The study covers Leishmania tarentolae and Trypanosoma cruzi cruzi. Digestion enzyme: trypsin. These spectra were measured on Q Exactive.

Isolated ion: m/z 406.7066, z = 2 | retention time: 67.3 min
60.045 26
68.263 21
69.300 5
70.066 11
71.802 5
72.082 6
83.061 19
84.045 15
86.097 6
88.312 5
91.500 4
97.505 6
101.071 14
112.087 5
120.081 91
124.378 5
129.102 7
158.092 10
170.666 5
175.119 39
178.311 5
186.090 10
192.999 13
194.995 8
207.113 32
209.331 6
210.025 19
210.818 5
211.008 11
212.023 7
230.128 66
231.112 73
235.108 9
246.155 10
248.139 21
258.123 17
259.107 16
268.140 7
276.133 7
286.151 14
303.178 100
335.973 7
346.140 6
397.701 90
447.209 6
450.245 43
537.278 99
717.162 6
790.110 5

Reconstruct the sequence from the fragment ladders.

Precursor m/z = 406.7066, charge = 2+, neutral mass = 811.399 Da.

With water plus a proton (19.018) as the starting point, the y ladder from the C-terminus reads:
y1 175.119: +156.101 = R
y2 246.155: +71.036 = A
y3 303.178: +57.023 = G
y4 450.245: +147.067 = F
y5 537.278: +87.033 = S
From: last y ion; to: whole peptide (MH+); difference: 275.13 = a gap that could be F + Q, or K + M(+15.99)

Reading, N- to C-terminus: [275.13]SFGAR (unresolved stretches are given as masses).

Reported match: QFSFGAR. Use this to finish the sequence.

The gap of 275.13 is QF, calculated 275.127.
The whole peptide comes to 811.398 Da, against 811.399 measured.

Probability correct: 0.95
Interpreted peaks: 60.045 -> S immonium, 84.045 -> Q-NH3 immonium, 101.071 -> a1, 112.087 -> R-NH3 immonium, 120.081 -> F immonium, 158.092 -> y1-NH3, 175.119 -> y1, 207.113 -> int. FS-CO, 235.108 -> int. FS, 246.155 -> y2, 248.139 -> a2, 258.123 -> b2-H2O, 259.107 -> b2-NH3, 276.133 -> b2, 286.151 -> y3-NH3, 303.178 -> y3, 346.140 -> b3-NH3, 397.701 -> precursor-H2O(2+), 450.245 -> y4, 537.278 -> y5